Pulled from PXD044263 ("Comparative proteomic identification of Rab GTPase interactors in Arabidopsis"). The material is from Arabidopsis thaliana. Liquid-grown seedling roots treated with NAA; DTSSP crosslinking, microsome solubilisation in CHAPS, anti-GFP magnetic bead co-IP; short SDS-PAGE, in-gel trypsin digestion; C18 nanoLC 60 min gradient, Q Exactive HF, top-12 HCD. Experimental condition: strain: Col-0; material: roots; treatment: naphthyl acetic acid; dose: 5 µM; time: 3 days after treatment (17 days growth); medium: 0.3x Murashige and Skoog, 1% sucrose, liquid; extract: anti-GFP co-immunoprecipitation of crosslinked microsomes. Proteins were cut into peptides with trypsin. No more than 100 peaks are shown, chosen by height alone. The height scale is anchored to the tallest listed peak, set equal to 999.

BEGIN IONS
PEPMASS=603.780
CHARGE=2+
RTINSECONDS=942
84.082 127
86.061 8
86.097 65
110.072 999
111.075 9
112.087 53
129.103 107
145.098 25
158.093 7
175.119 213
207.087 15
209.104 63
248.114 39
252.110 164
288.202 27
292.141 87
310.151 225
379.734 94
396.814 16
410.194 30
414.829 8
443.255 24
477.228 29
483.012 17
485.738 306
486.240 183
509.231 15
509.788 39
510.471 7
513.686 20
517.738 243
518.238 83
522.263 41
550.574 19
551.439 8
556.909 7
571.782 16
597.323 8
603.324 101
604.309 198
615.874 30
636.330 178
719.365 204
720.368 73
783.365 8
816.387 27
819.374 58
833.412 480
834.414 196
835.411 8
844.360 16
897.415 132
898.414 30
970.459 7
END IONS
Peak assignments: 175.119 (y1 +R), 288.202 (y2 +L), 636.330 (y6), 783.365 (y7 +M[Oxidation]), 897.415 (y8 +N), 517.738 (y9++ +H), 310.151 (b3 +TAH), 158.093 (y1-NH3), 719.365 (y7-CH4SO), 833.412 (y8-CH4SO), 485.738 (y9-CH4SO++), 292.141 (b3-H2O), 145.098 (a2), 571.782 (p-CH4SO++), 209.104 (int AH), 252.110 (int HN), 86.097 (immonium L/I), 110.072 (immonium H), 112.087 (immonium R-NH3), 111.075 (immonium H isotope), 486.240 (y9-CH4SO++ isotope), 518.238 (y9++ isotope), 720.368 (y7-CH4SO isotope), 834.414 (y8-CH4SO isotope), 835.411 (y8-CH4SO 2nd isotope), 898.414 (y8 isotope)
Hits:
1. TAHNM[Oxidation]SSSSLR: near certain
Chemical formula: C46H79N17O19S | Explained intensity: 79% | Bonds covered: 6 of 10 | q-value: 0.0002 | Neutral mass: 1205.545 Da | Order not shown by the fragments: T1-A2